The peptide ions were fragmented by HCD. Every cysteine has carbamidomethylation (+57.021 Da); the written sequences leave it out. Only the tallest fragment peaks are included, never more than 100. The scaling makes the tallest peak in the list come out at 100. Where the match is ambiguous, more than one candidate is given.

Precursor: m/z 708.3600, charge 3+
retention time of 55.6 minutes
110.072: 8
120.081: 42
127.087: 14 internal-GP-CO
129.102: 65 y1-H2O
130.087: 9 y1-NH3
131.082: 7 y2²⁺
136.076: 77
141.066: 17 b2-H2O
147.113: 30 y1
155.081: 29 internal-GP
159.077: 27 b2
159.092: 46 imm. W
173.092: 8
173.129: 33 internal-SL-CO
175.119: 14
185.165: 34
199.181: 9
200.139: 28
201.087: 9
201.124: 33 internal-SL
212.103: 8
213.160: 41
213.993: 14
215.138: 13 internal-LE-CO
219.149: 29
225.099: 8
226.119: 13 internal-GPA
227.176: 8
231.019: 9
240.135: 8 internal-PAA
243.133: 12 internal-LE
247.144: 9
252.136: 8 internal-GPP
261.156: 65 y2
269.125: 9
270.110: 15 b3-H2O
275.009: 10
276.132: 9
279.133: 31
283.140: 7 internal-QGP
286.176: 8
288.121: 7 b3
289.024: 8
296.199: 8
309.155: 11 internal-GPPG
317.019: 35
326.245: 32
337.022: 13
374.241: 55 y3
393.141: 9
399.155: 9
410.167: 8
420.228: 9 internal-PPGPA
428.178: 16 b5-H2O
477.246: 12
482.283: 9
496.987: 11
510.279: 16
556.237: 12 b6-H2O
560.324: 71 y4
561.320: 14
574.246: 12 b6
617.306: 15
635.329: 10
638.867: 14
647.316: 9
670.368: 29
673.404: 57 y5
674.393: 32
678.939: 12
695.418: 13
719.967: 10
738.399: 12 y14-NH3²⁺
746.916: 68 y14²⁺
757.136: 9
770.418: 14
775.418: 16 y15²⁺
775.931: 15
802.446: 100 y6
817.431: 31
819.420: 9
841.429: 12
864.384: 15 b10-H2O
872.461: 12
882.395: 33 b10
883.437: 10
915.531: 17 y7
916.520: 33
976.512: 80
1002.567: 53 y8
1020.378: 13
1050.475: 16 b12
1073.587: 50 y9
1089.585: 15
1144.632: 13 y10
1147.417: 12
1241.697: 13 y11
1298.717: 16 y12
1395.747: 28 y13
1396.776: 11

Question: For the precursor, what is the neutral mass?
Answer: 2122.058 Da, calculated as (m/z − 1.00728) × 3.

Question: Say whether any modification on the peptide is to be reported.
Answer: None to report.

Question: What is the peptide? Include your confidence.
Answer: GTESAQGPPGPAASLELWLNK
Conf.: very likely